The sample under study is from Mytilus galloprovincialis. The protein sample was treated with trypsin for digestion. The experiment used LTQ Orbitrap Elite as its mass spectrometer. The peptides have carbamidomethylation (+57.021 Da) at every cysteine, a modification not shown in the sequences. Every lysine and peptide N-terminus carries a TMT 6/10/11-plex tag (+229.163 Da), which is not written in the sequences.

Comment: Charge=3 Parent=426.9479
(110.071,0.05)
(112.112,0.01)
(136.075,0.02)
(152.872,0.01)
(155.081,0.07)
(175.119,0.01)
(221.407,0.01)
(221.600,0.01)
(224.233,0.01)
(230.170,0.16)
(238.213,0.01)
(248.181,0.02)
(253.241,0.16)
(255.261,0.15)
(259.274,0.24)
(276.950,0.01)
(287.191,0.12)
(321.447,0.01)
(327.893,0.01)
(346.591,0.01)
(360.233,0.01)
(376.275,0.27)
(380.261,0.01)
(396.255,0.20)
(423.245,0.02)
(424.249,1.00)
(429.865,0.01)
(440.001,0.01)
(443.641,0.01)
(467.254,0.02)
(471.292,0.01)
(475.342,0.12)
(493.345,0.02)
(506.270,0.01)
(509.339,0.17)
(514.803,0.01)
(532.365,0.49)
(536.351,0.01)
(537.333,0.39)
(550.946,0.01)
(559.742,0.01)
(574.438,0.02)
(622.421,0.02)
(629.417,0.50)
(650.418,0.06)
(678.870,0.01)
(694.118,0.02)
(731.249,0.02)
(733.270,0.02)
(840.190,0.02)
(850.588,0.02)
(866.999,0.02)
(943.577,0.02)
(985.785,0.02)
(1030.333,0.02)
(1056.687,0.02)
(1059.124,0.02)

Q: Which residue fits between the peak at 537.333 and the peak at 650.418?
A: Here the gap is 113.085, a match for leucine or isoleucine (L/I) with its residue mass of 113.084.

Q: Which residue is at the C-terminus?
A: Lysine, K.

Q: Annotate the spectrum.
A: 376.275 is y1; 475.342 is y2; 532.365 is y3; 629.417 is y4; 287.191 is b1; 424.249 is b2; 537.333 is b3; 650.418 is b4; 396.255 is a2; 509.339 is a3; 622.421 is a4; 155.081 is int(PG); 110.071 is immonium H; 230.170 is cleaved tag

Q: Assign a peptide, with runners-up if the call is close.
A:
#1 GHLIPGVK (99%)

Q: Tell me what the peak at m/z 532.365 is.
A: m/z 532.365 is due to y3, that is, the last 3 residues (GVK), charge 1+.

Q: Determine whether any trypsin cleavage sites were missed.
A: No missed sites.

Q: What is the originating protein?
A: Cilia- and flagella-associated protein 126 (MGAL_10B037626, A0A8B6HJY0), residues 47 to 54.